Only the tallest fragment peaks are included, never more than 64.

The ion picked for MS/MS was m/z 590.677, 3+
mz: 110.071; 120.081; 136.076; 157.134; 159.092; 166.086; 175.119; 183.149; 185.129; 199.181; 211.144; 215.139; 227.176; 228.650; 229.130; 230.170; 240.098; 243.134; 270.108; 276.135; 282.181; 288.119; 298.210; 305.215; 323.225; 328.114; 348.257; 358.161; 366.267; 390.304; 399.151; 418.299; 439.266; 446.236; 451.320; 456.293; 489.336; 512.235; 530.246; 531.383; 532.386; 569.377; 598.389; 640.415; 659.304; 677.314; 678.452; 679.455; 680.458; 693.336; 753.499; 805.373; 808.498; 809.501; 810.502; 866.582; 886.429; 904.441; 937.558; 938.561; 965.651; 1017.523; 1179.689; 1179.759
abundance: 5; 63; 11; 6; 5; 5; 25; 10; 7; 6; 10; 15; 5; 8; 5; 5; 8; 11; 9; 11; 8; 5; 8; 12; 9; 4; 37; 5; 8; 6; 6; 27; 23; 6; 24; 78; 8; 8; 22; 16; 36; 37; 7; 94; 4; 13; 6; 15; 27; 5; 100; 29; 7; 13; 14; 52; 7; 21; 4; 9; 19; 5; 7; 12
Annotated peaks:
m/z 753.50: y7
m/z 640.42: y6
m/z 456.29: y4
m/z 120.08: immonium F
m/z 866.58: y8
m/z 569.38: y5
m/z 805.37: b7
m/z 175.12: y1
m/z 439.27: y4-NH3
m/z 530.25: b5
m/z 904.44: b8
m/z 965.65: y9
m/z 215.14: a2
m/z 677.31: b6
m/z 276.14: FQ internal
m/z 243.13: b2
m/z 183.15: LP-CO internal
m/z 211.14: LP internal
m/z 270.11: DTA-H2O internal
m/z 282.18: ALP internal
m/z 512.24: b5-H2O
m/z 298.21: LLA internal
m/z 228.65: y4²⁺
m/z 185.13: LA internal
m/z 886.43: b8-H2O
m/z 157.13: LA-CO internal
m/z 199.18: LL-CO internal
m/z 227.18: LL internal
m/z 358.16: b3
m/z 288.12: DTA internal
m/z 1017.52: b9
m/z 229.13: y2-NH3
m/z 659.30: b6-H2O
ID: LEDTAFQVLLALPLAR - 0.99
Bond coverage: 11 of 15
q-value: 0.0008
Organism: Rattus norvegicus
Stretches of unproven order: L1-E2, T4-A5, P13-A15

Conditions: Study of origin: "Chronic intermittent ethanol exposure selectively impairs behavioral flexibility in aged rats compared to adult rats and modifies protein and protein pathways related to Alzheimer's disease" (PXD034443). The sample was obtained from Rattus norvegicus. Sample conditions: material: hippocampus; time: young adult (8 weeks old at start); tmt mix: ethanol gavage and water gavage rats; fraction: 10. Enzymatic digestion was performed using trypsin. Measured on Q Exactive HF.